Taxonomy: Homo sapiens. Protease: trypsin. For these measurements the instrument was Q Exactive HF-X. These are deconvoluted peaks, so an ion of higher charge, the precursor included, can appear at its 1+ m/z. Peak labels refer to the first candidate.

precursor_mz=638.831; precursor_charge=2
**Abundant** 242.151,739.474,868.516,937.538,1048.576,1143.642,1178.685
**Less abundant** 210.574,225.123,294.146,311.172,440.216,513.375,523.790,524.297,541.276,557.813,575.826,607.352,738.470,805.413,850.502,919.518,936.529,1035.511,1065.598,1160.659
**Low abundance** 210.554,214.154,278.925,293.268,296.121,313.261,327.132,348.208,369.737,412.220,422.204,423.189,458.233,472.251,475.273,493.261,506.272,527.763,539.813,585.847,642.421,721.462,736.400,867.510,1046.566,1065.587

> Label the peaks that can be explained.
214.154 -> a2+; 225.123 -> b2-NH3+; 242.151 -> b2+; 311.172 -> b3-H3PO4+; 313.261 -> y2+; 440.216 -> b4-H3PO4+; 513.375 -> y4+; 642.421 -> y5+; 721.462 -> y6-H2O+; 739.474 -> y6+; 850.502 -> y7-H2O+; 868.516 -> y7+; 937.538 -> y8-H3PO4+; 1035.511 -> y8+; 1065.598 -> y9-H3PO4+

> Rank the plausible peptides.
LQS(ph)EPESIR(+6)K(+4)
Probability correct: 99%
Next best: n/a

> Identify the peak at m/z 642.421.
Peak at m/z 642.421, assigned y5+: the last 5 residues (ESIRK), charge 1+.

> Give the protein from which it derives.
Clathrin light chain A (CLTA, P09496), residues 103 to 112.